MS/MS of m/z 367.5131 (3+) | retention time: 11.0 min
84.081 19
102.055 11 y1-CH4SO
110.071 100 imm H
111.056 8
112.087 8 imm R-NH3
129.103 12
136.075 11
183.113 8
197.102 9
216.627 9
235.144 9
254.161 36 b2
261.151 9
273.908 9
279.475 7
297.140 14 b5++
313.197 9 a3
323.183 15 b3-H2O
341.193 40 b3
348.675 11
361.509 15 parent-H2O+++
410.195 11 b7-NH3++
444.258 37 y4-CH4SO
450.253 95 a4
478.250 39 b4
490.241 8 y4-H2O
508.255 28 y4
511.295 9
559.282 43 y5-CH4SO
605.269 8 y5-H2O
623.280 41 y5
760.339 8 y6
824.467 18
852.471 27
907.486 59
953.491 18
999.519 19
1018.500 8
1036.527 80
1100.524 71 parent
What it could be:
- RPSHDSRVM[Oxidation] (0.99)
Mods: oxidation on M9
Monoisotopic mass: 1099.5193 Da
Precursor error: -1.6 ppm
Explained intensity: 64%
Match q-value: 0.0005
Protein: Rho guanine nucleotide exchange factor 10 (ARHGEF10, O15013)
Organism: Homo sapiens
Order taken from the database: R1-P2, S6-M9

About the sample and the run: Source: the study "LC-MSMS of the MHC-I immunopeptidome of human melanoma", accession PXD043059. Species sampled: Homo sapiens. Conditions of this sample: extract: MHC class I immunoprecipitated peptides. Take into account that no protease digestion was applied to these peptides. The mass spectrometer was orbitrap.